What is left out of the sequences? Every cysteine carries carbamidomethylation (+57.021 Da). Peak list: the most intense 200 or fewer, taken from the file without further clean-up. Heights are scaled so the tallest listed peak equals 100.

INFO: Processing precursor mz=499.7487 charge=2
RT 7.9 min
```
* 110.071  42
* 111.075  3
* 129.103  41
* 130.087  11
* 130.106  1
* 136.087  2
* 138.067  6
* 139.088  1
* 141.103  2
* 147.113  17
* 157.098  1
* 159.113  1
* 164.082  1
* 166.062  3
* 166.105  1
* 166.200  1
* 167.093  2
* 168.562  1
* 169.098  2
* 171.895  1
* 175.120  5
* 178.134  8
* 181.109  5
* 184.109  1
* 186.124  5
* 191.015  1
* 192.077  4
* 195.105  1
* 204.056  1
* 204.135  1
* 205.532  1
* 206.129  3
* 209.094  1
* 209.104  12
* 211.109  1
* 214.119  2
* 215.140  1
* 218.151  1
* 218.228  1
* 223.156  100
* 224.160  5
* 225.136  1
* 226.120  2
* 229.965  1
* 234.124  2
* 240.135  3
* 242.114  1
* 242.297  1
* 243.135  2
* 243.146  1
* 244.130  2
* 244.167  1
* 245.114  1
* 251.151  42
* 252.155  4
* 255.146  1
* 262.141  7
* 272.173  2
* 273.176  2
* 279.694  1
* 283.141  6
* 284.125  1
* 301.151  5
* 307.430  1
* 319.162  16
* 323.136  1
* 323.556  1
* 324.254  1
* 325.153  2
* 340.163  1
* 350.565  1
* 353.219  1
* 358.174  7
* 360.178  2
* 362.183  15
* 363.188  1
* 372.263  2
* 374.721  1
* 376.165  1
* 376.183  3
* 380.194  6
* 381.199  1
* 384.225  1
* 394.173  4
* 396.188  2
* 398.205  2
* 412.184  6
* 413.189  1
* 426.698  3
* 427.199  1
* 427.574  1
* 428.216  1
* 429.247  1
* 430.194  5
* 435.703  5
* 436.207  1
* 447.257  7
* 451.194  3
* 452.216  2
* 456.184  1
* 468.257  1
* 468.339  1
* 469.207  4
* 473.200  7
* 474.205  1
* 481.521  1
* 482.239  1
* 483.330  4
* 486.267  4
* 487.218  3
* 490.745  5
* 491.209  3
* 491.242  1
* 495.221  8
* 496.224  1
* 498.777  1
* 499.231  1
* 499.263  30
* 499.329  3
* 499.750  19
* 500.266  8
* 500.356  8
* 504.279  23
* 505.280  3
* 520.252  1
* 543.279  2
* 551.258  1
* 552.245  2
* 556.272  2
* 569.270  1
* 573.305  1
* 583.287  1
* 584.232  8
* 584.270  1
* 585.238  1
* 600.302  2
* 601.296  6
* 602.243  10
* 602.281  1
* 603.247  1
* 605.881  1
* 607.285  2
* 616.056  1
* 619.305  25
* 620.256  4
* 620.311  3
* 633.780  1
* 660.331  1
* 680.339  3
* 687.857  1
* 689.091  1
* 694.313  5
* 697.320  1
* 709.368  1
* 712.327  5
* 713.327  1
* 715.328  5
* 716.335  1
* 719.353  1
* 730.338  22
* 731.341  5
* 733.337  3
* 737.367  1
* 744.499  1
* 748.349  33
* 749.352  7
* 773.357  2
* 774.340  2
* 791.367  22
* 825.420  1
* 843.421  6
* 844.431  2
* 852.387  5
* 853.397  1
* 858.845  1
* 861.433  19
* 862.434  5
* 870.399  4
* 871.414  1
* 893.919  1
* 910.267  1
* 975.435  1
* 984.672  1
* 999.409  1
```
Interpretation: HIEN[Deamidated]GKGDK - secure, 99%
PTMs: deamidation on N4
Molecular formula: C41H67N13O16
Mass error: -0.0 ppm
Share of listed intensity explained: 64%
Cleavages seen: 8 of 8
Protein's organism: Homo sapiens
Neutral mass: 997.483 Da
Fragment ions: 110.071 [imm(H)]; 111.075 [imm(H) 13C]; 129.103 [y1-H2O]; 130.087 [y1-NH3]; 130.106 [y1-H2O 13C]; 147.113 [y1]; 186.124 [int GK]; 215.140 [int IE-CO]; 223.156 [a2]; 224.160 [a2 13C]; 243.135 [int IE]; 243.146 [int GKG]; 244.130 [y2-H2O]; 245.114 [y2-NH3]; 251.151 [b2]; 252.155 [b2 13C]; 262.141 [y2]; 301.151 [y3-H2O]; 319.162 [y3]; 358.174 [int N[Deamidated]GKG]; 360.178 [b7-H2O^2]; 362.183 [b3-H2O]; 363.188 [b3-H2O 13C]; 380.194 [b3]; 381.199 [b3 13C]; 426.698 [b8^2]; 427.199 [b8^2 13C]; 429.247 [y4-H2O]; 430.194 [int EN[Deamidated]GK]; 447.257 [y4]; 486.267 [y5-H2O]; 490.745 [parent-H2O^2]; 495.221 [b4]; 496.224 [b4 13C]; 499.750 [parent^2]; 504.279 [y5]; 505.280 [y5 13C]; 552.245 [b5]; 601.296 [y6-H2O]; 602.281 [y6-NH3]; 619.305 [y6]; 620.311 [y6 13C]; 680.339 [b6]; 709.368 [a7]; 719.353 [b7-H2O]; 730.338 [y7-H2O]; 731.341 [y7-H2O 13C]; 737.367 [b7]; 748.349 [y7]; 749.352 [y7 13C]; 843.421 [y8-H2O]; 844.431 [y8-H2O 13C]; 852.387 [b8]; 853.397 [b8 13C]; 861.433 [y8]; 862.434 [y8 13C]

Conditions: The sample was prepared from Homo sapiens. Conditions of this sample: clinical group: histologically normal; time: adult; material: liver; extract: SDS-PAGE gel protein fractionation; method: gel fractionation, LTQ Orbitrap Elite; fraction: 08. The digesting enzyme was trypsin. Spectra were acquired by HCD fragmentation.